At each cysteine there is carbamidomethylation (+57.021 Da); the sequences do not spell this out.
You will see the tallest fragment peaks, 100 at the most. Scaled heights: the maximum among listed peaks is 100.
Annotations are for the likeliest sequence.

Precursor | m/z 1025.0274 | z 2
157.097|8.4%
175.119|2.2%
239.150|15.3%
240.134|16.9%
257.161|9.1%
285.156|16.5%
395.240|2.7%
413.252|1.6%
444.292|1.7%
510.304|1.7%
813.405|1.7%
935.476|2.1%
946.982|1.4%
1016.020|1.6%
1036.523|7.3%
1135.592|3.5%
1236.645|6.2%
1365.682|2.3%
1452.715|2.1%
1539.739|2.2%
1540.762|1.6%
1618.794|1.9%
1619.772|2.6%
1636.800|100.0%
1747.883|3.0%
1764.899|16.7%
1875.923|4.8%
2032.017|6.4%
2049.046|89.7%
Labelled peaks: 175.12 is y1, 444.29 is y4, 935.48 is y8, 1036.52 is y9, 1135.59 is y10, 1236.65 is y11, 1365.68 is y12, 1452.72 is y13, 1539.74 is y14, 1636.80 is y15, 1764.90 is y16, 946.98 is y17++, 157.10 is b2, 285.16 is b3, 413.25 is b4, 510.30 is b5, 813.41 is b8, 1618.79 is y15-H2O, 1619.77 is y15-NH3, 1747.88 is y16-NH3, 1875.92 is y17-NH3, 395.24 is b4-H2O, 257.16 is a3, 1016.02 is precursor-H2O++, 2049.05 is precursor
Candidate: GVQKPSSETVTSCMLGVLR
ID confidence: confident, 99%
Next best: none
Mods: only the fixed ones; Formula: C85H149N25O29S2; Monoisotopic mass: 2048.0394 Da; Bond coverage: 12 of 18; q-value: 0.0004; Protein's organism: Nematostella vectensis; Neutral mass: 2048.040 Da

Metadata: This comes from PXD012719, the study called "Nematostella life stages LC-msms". Derived from Nematostella vectensis. For digestion, trypsin was used. Measured on Q Exactive. Peaks come from MaxQuant's processed lists, in which most multiply charged fragments are given as 1+.